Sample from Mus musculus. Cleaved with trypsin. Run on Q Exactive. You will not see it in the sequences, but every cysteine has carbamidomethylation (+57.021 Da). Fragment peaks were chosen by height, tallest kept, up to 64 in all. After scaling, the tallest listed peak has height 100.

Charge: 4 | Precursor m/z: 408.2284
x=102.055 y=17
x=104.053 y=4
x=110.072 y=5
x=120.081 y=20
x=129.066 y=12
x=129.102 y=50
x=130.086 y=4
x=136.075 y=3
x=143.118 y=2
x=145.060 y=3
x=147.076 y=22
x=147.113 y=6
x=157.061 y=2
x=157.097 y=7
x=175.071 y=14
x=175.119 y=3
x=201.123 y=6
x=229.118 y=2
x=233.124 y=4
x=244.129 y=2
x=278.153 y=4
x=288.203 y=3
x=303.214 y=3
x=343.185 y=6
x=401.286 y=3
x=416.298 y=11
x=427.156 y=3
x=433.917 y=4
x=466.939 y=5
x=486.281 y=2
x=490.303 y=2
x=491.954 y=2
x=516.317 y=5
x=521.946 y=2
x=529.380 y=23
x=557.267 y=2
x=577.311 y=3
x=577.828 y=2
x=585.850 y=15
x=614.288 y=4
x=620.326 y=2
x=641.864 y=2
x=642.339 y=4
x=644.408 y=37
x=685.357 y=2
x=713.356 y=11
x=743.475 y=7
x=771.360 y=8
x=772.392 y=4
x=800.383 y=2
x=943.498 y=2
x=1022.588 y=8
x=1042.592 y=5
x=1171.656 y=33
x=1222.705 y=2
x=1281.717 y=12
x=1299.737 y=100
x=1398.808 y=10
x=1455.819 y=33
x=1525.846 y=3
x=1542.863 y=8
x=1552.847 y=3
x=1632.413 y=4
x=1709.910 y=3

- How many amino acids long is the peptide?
  A total of 15 residues.

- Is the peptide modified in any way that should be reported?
  No, there is none to report.

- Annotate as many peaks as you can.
  E immonium (102.055), y1-H2O+ (129.102), y1-NH3+ (130.086), int(SG) (145.060), a2+ (147.076), y1+ (147.113), b2-H2O+ (157.061), int(GV) (157.097), b2+ (175.071), int(VE-CO) (201.123), int(VE) (229.118), int(SGV) (244.129), y2+ (303.214), y3+ (416.298), y11+++ (433.917), y12+++ (466.939), y4+ (529.380), y10++ (585.850), y11-NH3++ (641.864), y5+ (644.408), y6+ (743.475), y11-H2O+ (1281.717), y11+ (1299.737), y12+ (1398.808), y13+ (1455.819), y14-NH3+ (1525.846), y14+ (1542.863)

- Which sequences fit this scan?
  SSGVEGRDVVDLIRK
Certainty: 99%

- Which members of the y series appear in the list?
  y1, y2, y3, y4, y5, y6, y10, y11, y12, y13 and y14.